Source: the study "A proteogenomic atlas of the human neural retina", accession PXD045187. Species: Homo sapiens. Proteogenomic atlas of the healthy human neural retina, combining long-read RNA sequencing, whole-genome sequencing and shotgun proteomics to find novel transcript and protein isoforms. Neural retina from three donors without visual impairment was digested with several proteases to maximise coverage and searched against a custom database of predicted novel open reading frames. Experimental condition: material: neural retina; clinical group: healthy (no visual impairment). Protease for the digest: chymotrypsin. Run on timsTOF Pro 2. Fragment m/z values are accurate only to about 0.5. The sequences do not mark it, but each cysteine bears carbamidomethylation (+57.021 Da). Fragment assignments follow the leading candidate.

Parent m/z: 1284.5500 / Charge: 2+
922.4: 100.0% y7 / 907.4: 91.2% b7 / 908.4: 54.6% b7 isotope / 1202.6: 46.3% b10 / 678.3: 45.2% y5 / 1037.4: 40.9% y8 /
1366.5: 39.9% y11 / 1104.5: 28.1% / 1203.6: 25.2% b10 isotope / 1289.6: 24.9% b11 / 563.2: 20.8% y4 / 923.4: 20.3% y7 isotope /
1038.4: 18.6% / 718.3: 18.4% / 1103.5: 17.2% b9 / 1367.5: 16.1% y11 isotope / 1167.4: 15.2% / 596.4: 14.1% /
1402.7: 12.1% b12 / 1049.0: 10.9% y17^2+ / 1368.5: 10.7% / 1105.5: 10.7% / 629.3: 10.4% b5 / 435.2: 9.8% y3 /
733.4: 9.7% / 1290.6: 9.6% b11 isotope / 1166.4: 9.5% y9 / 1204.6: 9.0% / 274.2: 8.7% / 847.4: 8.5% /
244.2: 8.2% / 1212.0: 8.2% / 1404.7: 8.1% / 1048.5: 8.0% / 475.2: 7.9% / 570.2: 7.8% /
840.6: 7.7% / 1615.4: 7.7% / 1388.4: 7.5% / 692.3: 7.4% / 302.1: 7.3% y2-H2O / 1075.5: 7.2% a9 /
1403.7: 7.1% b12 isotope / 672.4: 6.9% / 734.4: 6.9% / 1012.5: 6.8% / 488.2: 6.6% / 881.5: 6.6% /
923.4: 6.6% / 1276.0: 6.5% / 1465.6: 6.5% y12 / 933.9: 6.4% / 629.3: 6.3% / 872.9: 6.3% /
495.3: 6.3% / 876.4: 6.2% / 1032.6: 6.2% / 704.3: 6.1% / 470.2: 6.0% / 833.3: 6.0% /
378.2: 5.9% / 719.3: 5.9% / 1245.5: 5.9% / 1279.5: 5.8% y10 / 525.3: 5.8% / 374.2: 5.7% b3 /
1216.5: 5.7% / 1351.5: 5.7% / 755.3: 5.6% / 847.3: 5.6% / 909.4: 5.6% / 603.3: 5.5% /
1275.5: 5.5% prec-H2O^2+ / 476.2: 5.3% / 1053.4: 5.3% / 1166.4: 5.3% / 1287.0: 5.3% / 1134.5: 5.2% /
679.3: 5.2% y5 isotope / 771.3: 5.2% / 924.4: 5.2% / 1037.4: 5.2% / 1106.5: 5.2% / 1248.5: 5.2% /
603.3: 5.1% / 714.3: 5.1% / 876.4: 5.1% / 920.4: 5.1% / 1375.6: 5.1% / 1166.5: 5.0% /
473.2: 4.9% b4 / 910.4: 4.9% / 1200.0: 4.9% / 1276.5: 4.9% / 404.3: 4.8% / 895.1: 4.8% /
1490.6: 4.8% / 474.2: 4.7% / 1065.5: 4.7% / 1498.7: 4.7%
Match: [Gln->pyro-Glu]-QDFVRDYPVVSIEDPFDQDDW (fairly high)
Formula: C117H158N26O40; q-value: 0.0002